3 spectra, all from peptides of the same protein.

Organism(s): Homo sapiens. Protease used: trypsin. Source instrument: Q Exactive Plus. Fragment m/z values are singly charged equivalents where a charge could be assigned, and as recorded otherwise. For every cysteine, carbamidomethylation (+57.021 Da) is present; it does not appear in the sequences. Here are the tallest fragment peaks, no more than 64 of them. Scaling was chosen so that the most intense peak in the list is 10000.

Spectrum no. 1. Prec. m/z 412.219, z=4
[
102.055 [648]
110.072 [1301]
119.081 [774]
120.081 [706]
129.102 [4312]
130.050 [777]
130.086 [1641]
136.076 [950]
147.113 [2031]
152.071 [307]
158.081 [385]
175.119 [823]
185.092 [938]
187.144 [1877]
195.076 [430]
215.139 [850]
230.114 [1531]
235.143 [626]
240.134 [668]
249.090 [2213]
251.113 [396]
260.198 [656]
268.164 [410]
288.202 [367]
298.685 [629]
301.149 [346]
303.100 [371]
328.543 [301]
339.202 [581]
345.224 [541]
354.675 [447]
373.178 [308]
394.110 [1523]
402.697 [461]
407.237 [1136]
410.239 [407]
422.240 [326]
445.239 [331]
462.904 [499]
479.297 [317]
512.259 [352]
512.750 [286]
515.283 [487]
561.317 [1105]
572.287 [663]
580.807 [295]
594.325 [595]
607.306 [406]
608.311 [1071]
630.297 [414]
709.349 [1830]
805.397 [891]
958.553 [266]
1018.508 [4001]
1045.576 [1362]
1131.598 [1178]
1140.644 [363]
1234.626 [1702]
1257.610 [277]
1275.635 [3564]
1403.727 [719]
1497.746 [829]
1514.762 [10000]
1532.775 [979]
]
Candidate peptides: {"IEKDDSVRPNMTLK": 0.99}
Peaks accounted for:
| m/z | ion |
|---|---|
| 147.113 | y(1) |
| 260.198 | y(2) |
| 958.553 | y(8) |
| 1045.576 | y(9) |
| 580.807 | y(10)^2 |
| 1275.635 | y(11) |
| 1403.727 | y(12) |
| 1532.775 | y(13) |
| 301.149 | b(5)^2 |
| 129.102 | y(1)-H2O |
| 130.086 | y(1)-NH3 |
| 572.287 | y(10)-NH3^2 |
| 1257.610 | y(11)-H2O |
| 1514.762 | y(13)-H2O |
| 512.259 | b(9)-NH3^2 |
| 215.139 | a(2) |
| 102.055 | Imm-E |

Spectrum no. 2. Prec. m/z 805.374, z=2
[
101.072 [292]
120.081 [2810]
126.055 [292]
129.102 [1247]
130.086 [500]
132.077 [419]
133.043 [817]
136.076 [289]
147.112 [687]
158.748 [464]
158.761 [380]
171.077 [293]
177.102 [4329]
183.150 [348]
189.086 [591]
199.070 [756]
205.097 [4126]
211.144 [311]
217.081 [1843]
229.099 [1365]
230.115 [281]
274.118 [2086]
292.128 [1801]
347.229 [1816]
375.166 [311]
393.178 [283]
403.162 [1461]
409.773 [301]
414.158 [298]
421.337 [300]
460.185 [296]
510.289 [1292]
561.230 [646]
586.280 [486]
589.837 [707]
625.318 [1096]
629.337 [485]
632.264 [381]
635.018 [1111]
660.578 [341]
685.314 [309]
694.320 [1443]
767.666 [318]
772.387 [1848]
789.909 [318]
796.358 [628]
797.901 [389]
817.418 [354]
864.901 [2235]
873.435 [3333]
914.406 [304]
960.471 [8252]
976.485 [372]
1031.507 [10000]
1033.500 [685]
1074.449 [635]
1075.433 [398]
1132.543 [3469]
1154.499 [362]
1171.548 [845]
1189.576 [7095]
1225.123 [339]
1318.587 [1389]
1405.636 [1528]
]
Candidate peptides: {"GFSEGTASTFDYSLK": 0.99}
Peaks accounted for:
| m/z | ion |
|---|---|
| 147.112 | y(1) |
| 347.229 | y(3) |
| 510.289 | y(4) |
| 625.318 | y(5) |
| 772.387 | y(6) |
| 873.435 | y(7) |
| 960.471 | y(8) |
| 1031.507 | y(9) |
| 1132.543 | y(10) |
| 1189.576 | y(11) |
| 1405.636 | y(13) |
| 205.097 | b(2) |
| 292.128 | b(3) |
| 129.102 | y(1)-H2O |
| 130.086 | y(1)-NH3 |
| 1171.548 | y(11)-H2O |
| 586.280 | y(11)-H2O^2 |
| 694.320 | y(13)-H2O^2 |
| 274.118 | b(3)-H2O |
| 403.162 | b(4)-H2O |
| 460.185 | b(5)-H2O |
| 561.230 | b(6)-H2O |
| 632.264 | b(7)-H2O |
| 177.102 | a(2) |
| 796.358 | prec-H2O^2 |
| 171.077 | internal ST-H2O |
| 189.086 | internal ST |
| 199.070 | internal SE-H2O |
| 217.081 | internal SE |
| 230.115 | internal GTA |
| 120.081 | Imm-F |
| 136.076 | Imm-Y |

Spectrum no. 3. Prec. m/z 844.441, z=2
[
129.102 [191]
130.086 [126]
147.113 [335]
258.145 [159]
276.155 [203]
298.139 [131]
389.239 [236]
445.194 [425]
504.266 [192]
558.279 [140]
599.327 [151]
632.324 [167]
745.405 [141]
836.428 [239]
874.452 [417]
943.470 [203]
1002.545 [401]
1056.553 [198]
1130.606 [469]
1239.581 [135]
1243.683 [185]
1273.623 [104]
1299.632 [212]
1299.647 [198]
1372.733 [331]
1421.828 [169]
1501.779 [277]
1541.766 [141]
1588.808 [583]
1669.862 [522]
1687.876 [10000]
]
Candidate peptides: {"VSEEIQKEIQDLEK": 0.99}
Peaks accounted for:
| m/z | ion |
|---|---|
| 147.113 | y(1) |
| 276.155 | y(2) |
| 389.239 | y(3) |
| 504.266 | y(4) |
| 632.324 | y(5) |
| 745.405 | y(6) |
| 874.452 | y(7) |
| 1002.545 | y(8) |
| 1130.606 | y(9) |
| 1243.683 | y(10) |
| 1372.733 | y(11) |
| 1501.779 | y(12) |
| 1588.808 | y(13) |
| 445.194 | b(4) |
| 558.279 | b(5) |
| 943.470 | b(8) |
| 1056.553 | b(9) |
| 1299.647 | b(11) |
| 1541.766 | b(13) |
| 129.102 | y(1)-H2O |
| 130.086 | y(1)-NH3 |
| 258.145 | y(2)-H2O |
| 298.139 | b(3)-H2O |
| 1687.876 | prec |

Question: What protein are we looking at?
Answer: Intermembrane lipid transfer protein VPS13C (VPS13C, Q709C8).